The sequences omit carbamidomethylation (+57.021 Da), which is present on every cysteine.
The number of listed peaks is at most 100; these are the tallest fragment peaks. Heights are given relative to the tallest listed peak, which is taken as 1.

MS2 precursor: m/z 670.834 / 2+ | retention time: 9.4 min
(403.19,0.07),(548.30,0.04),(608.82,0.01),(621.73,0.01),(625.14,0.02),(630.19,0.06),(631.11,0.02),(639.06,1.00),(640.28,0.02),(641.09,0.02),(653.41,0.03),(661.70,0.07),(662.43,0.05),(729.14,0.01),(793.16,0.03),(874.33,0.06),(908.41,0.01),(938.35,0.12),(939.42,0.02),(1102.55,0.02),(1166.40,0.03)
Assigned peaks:
403.19	y3
548.30	b4
661.70	prec-H2O^2
793.16	y6
938.35	b7
939.42	b7 M+1
1166.40	b9
Ranked matches:
- YLRDM[Oxidation]KDVER: 90%
Modifications: oxidation on M5; Calculated monoisotopic mass: 1339.6554 Da; Explained intensity: 22%; Bond coverage: 3 of 9; Protein's organism: Trichococcus patagoniensis

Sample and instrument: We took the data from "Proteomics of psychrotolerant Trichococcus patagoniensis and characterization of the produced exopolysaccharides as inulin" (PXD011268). The analysed material came from Trichococcus patagoniensis. Cleavage enzyme: trypsin. Fragmentation was carried out by CID, with LTQ Orbitrap as the instrument. Fragments were measured at unit resolution, so match them within 0.5 m/z.